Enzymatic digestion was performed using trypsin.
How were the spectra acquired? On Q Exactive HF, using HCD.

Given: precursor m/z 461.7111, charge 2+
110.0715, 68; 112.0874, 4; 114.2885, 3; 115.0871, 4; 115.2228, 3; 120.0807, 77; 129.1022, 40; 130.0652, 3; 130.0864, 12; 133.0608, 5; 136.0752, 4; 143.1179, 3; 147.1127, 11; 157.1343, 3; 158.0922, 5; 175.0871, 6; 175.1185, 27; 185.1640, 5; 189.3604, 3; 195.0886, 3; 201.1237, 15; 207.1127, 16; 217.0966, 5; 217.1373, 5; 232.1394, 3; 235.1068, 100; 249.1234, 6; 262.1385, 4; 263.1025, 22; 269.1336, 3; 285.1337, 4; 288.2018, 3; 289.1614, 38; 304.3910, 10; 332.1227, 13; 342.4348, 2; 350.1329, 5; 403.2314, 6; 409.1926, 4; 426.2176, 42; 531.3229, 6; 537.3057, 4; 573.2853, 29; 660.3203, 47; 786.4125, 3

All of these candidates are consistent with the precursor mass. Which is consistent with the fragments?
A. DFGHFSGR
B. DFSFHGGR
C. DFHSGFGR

Answer: B
How many b and y ions match? 4 for A, 8 for B and 5 for C.

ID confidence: 99%
Annotation:
m/z 175.12: y1
m/z 232.14: y2
m/z 289.16: y3
m/z 426.22: y4
m/z 573.29: y5
m/z 660.32: y6
m/z 263.10: b2
m/z 350.13: b3
m/z 158.09: y1-17
m/z 409.19: y4-17
m/z 332.12: b3-18
m/z 235.11: a2
m/z 195.09: HG internal
m/z 285.13: FH internal
m/z 110.07: immonium H
m/z 112.09: immonium R-17
m/z 120.08: immonium F